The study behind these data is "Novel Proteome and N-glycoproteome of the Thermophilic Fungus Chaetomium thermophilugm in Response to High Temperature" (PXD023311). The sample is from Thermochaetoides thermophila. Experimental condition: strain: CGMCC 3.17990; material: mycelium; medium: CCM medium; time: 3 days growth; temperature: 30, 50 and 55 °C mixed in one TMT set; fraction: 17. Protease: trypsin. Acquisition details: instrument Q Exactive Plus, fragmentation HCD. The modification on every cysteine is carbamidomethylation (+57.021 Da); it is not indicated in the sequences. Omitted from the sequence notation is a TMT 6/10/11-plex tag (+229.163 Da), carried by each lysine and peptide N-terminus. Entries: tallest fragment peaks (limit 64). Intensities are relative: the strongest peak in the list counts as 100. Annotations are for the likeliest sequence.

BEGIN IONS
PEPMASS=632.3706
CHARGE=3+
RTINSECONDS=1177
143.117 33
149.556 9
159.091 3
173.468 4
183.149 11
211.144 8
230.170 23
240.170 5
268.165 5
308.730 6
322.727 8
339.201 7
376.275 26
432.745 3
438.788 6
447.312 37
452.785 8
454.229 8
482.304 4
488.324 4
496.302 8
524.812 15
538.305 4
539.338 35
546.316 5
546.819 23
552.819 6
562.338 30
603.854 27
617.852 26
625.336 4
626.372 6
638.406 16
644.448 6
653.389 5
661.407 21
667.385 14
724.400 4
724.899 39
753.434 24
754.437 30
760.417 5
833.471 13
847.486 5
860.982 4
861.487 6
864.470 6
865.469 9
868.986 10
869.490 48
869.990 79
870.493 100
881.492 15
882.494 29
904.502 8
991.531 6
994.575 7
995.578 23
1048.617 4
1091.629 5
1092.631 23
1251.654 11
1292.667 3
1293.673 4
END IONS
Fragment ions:
b9^2 724.899
y2 447.312
y3 562.338
b7^2 617.852
y1 376.275
cleaved tag 230.170
y4 661.407
b6^2 524.812
b8^2 667.385
y9 1251.654
y6 904.502
b5^2 496.302
b4^2 452.785
b2^2 322.727
b2 644.448
parent-H2O^3 626.372
y7 991.531
b10^2 760.417
y5 847.486
b6 1048.617
imm(W) 159.091
Sequence: GKPYSGWVDAK
Reliability: confident
PTMs: only the fixed ones
Formula: C80[13C]12H142N17[15N]3O22
Precursor mass error: -1.1 ppm
Bonds covered: 8 of 10
Protein match: Fatty acid synthase subunit alpha (CTHT_0037740, G0S866)
Protein positions: 1039-1049
Species: Chaetomium thermophilum
Neutral mass: 1894.090 Da
Order not fixed by the main ion series: G1-K2, P3-Y4